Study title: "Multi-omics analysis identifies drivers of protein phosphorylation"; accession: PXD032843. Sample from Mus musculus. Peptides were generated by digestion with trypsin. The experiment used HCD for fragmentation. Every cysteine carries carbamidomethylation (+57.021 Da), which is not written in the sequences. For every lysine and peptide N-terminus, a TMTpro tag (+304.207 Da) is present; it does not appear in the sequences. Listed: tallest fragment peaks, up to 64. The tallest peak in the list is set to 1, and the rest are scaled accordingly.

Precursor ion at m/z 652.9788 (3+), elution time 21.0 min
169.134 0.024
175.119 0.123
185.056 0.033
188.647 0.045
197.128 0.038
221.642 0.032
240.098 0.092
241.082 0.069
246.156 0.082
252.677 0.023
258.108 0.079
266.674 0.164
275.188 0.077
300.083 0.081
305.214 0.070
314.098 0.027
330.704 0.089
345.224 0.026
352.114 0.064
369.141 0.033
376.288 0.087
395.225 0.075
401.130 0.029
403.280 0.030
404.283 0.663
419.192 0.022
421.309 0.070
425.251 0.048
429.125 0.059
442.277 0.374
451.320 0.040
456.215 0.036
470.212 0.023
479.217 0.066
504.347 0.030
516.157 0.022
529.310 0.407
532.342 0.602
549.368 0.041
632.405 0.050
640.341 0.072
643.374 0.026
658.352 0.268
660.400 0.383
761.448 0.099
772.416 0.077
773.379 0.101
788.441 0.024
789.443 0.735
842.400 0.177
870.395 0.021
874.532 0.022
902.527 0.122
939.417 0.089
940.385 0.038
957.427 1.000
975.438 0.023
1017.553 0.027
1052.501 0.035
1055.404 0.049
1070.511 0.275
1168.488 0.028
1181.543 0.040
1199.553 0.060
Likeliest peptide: VQQEIDS[+79.9663]DESPVAR
Assignment confidence: 0.99
Alternatives: none close
Elemental formula: C72[13C]7H131N20[15N]2O33P
Theoretical neutral mass: 1955.9162 Da
Precursor error: -0.8 ppm
Share of listed intensity explained: 82%
Bond coverage: 13 of 13
Organism: Mus musculus
Observed mass: 1955.915 Da
Fragment ions:
| m/z | ion |
|---|---|
| 175.119 | y1 |
| 246.156 | y2 |
| 345.224 | y3 |
| 442.277 | y4 |
| 221.642 | y4(2+) |
| 529.310 | y5 |
| 658.352 | y6 |
| 773.379 | y7 |
| 940.385 | y8 |
| 1055.404 | y9 |
| 1168.488 | y10 |
| 404.283 | b1 |
| 532.342 | b2 |
| 660.400 | b3 |
| 789.443 | b4 |
| 902.527 | b5 |
| 1017.553 | b6 |
| 425.251 | y4-NH3 |
| 640.341 | y6-H2O |
| 842.400 | y8-H3PO4 |
| 957.427 | y9-H3PO4 |
| 479.217 | y9-H3PO4(2+) |
| 1070.511 | y10-H3PO4 |
| 1199.553 | y11-H3PO4 |
| 643.374 | b3-NH3 |
| 772.416 | b4-NH3 |
| 376.288 | a1 |
| 504.347 | a2 |
| 632.405 | a3 |
| 761.448 | a4 |
| 874.532 | a5 |
| 169.134 | int PV-CO |
| 197.128 | int PV |
| 240.098 | int QE-H2O |
| 258.108 | int QE |
| 305.214 | whole tag |